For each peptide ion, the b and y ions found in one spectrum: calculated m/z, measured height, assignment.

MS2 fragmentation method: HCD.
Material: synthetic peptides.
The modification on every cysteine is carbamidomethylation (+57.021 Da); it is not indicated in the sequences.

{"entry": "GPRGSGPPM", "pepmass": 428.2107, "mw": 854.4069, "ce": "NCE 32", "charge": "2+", "peak_list": [[155.081,3,"b2+"],[247.111,17,"y2+"],[305.159,27,"b7++"],[311.183,2,"b3+"],[344.164,7,"y3+"],[353.685,4,"b8++"],[368.204,1,"b4+"],[455.236,12,"b5+"],[512.258,100,"b6+"],[609.310,24,"b7+"]]}

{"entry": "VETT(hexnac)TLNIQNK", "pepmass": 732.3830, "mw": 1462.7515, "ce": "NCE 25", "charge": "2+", "peak_list": [[147.113,3,"y1+"],[229.118,100,"b2+"],[261.156,19,"y2+"],[330.166,24,"b3+"],[389.214,29,"y3+"],[502.298,23,"y4+"],[616.341,56,"y5+"],[729.425,42,"y6+"],[830.473,47,"y7+"],[1134.600,4,"y8+"],[1235.648,15,"y9+"]]}

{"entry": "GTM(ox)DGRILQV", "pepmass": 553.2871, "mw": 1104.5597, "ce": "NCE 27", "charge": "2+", "peak_list": [[118.086,11,"y1+"],[159.076,15,"b2+"],[246.145,42,"y2+"],[306.112,6,"b3+"],[359.229,9,"y3+"],[374.176,7,"b7++"],[421.139,7,"b4+"],[430.718,22,"b8++"],[472.313,2,"y4+"],[474.253,29,"y8++"],[494.748,64,"b9++"],[524.776,8,"y9++"],[628.414,3,"y5+"],[634.261,15,"b6+"],[685.436,22,"y6+"],[747.345,30,"b7+"],[800.462,53,"y7+"],[860.429,100,"b8+"],[947.498,27,"y8+"],[988.488,20,"b9+"]]}

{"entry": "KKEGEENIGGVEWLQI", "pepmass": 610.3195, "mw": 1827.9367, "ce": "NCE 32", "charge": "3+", "peak_list": [[129.102,28,"b2++"],[132.102,68,"y1+"],[257.197,4,"b2+"],[260.160,38,"y2+"],[373.245,2,"y3+"],[386.240,3,"b3+"],[408.198,4,"b7++"],[443.261,2,"b4+"],[464.740,5,"b8++"],[493.251,1,"b9++"],[521.762,10,"b10++"],[571.296,25,"b11++"],[572.304,9,"b5+"],[635.817,100,"b12++"],[701.346,6,"b6+"],[728.857,85,"b13++"],[785.399,31,"b14++"],[815.389,14,"b7+"],[849.428,8,"b15++"],[901.478,1,"y8+"],[928.473,11,"b8+"],[985.495,4,"b9+"],[1042.516,6,"b10+"],[1141.585,6,"b11+"],[1270.627,15,"b12+"]]}

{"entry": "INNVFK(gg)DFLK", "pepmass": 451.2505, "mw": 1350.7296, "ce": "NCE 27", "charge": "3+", "peak_list": [[147.113,44,"y1+"],[228.134,34,"b2+"],[260.197,16,"y2+"],[342.177,34,"b3+"],[382.719,12,"y5++"],[407.265,22,"y3+"],[441.246,30,"b4+"],[456.253,42,"y6++"],[505.787,18,"y7++"],[522.292,66,"y4+"],[562.809,34,"y8++"],[588.314,7,"b5+"],[603.319,7,"b9++"],[619.830,56,"y9++"],[764.430,53,"y5+"],[911.499,100,"y6+"],[1010.567,26,"y7+"],[1092.547,5,"b8+"],[1124.610,2,"y8+"]]}

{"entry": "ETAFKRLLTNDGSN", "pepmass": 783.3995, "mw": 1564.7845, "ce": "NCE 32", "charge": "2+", "peak_list": [[133.061,82,"y1+"],[220.093,43,"y2+"],[231.098,27,"b2+"],[277.114,14,"y3+"],[302.135,37,"b3+"],[392.141,18,"y4+"],[423.745,2,"b7++"],[449.203,7,"b4+"],[480.287,5,"b8++"],[506.184,15,"y5+"],[530.811,5,"b9++"],[559.302,6,"y10++"],[587.833,16,"b10++"],[607.232,23,"y6+"],[632.836,12,"y11++"],[645.346,100,"b11++"],[668.354,15,"y12++"],[673.857,19,"b12++"],[717.373,35,"b13++"],[718.878,15,"y13++"],[720.316,4,"y7+"],[733.399,33,"b6+"],[846.483,27,"b7+"],[959.567,68,"b8+"],[989.501,35,"y9+"],[1060.615,17,"b9+"],[1117.596,32,"y10+"],[1174.658,19,"b10+"],[1264.664,23,"y11+"],[1289.685,24,"b11+"],[1335.702,17,"y12+"],[1346.706,17,"b12+"],[1433.738,6,"b13+"]]}

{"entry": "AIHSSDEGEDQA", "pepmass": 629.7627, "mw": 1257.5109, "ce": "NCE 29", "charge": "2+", "peak_list": [[218.114,28,"y2+"],[409.219,19,"b4+"],[463.696,22,"b9++"],[521.210,50,"b10++"],[611.278,34,"b6+"],[740.321,60,"b7+"],[797.342,51,"b8+"],[926.385,100,"b9+"],[1041.412,81,"b10+"]]}

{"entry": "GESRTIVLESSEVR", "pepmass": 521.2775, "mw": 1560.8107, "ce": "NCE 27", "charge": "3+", "peak_list": [[175.119,7,"y1+"],[187.071,6,"b2+"],[245.635,2,"y4++"],[274.187,19,"y2+"],[289.151,4,"y5++"],[322.672,10,"b6++"],[372.206,10,"b7++"],[403.230,11,"y3+"],[410.214,8,"y7++"],[428.748,6,"b8++"],[430.204,4,"b4+"],[490.262,30,"y4+"],[493.269,4,"b9++"],[531.252,5,"b5+"],[536.785,1,"b10++"],[577.294,100,"y5+"],[644.336,42,"b6+"],[706.337,82,"y6+"],[743.405,84,"b7+"],[819.421,38,"y7+"],[856.489,25,"b8+"],[918.489,6,"y8+"],[985.531,6,"b9+"]]}

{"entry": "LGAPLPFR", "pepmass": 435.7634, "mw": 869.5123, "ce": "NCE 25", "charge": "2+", "peak_list": [[171.113,61,"b2+"],[175.119,2,"y1+"],[242.150,25,"b3+"],[266.666,2,"y4++"],[315.192,100,"y5++"],[339.203,3,"b4+"],[350.711,23,"y6++"],[419.240,55,"y3+"],[452.287,2,"b5+"],[532.324,10,"y4+"],[629.377,91,"y5+"],[700.414,8,"y6+"],[757.436,32,"y7+"]]}